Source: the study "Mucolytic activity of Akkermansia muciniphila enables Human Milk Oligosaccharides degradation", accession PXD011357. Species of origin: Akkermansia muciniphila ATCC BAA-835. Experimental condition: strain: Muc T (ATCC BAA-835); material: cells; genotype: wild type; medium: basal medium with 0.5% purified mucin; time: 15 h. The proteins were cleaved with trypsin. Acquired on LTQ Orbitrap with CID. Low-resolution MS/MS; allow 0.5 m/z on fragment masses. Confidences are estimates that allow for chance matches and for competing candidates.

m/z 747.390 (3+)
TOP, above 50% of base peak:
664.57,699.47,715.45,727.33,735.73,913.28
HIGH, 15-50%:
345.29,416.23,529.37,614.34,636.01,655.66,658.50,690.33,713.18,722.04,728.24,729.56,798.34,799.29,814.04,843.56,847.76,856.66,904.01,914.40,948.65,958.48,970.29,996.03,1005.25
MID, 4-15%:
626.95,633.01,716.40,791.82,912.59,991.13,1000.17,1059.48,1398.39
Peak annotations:
m/z 345.29: y3
m/z 416.23: y4
m/z 529.37: y5
m/z 614.34: b6
m/z 626.95: y12-H2O²⁺
m/z 633.01: b13-H2O²⁺
m/z 636.01: y12²⁺
m/z 658.50: y6
m/z 664.57: y13²⁺
m/z 690.33: b14-H2O²⁺
m/z 699.47: b14²⁺
m/z 715.45: y7
m/z 716.40: y7 iso1
m/z 722.04: y14²⁺
m/z 727.33: b7
m/z 728.24: b7 iso1
m/z 791.82: b16²⁺
m/z 798.34: b8
m/z 799.29: b8 iso1
m/z 814.04: y16²⁺
m/z 843.56: y8
m/z 847.76: b17-H2O²⁺ or b17-NH3²⁺
m/z 856.66: b17²⁺
m/z 904.01: b18-H2O²⁺
m/z 913.28: b18²⁺
m/z 948.65: b19²⁺
m/z 958.48: y9
m/z 970.29: b10
m/z 991.13: y20-H2O²⁺
m/z 996.03: b20-H2O²⁺
m/z 1000.17: y20²⁺
m/z 1005.25: b20²⁺
m/z 1059.48: y10
Assignment: IKTGDVLADGPNTDQGELALGR (prob. 0.99)
Mods: none; Formula: C94H158N28O35; Calculated mass: 2239.1444 Da; Explained intensity: 81%; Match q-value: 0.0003; From protein: DNA-directed RNA polymerase subunit beta (rpoB, B2UQY2); Residues: 725-746